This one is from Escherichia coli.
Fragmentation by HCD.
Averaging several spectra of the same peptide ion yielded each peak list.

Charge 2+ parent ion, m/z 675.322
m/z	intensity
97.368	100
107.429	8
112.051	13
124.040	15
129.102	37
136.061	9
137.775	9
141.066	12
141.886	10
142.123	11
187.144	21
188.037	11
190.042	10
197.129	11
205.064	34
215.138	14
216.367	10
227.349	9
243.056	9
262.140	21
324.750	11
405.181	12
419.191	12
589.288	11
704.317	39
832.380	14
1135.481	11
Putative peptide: LTGM[Oxidation]VQDAQQN[Deamidated]K (high, 99%)
Modified residues: oxidation on M4 and deamidation on N11
Monoisotopic mass: 1348.6293 Da
Matched intensity: 42%
Bonds covered: 6 of 11
Protein match: Glycerophosphodiester phosphodiesterase, periplasmic (glpQ, P09394)
Location: 296-307
Organism: Escherichia coli
Fragment assignments:
262.140 → y2
589.288 → y5
704.317 → y6
1135.481 → y10
215.138 → b2
419.191 → b4
832.380 → b8
129.102 → y1-H2O
197.129 → b2-H2O
187.144 → a2
405.181 → TGM[Oxidation]V internal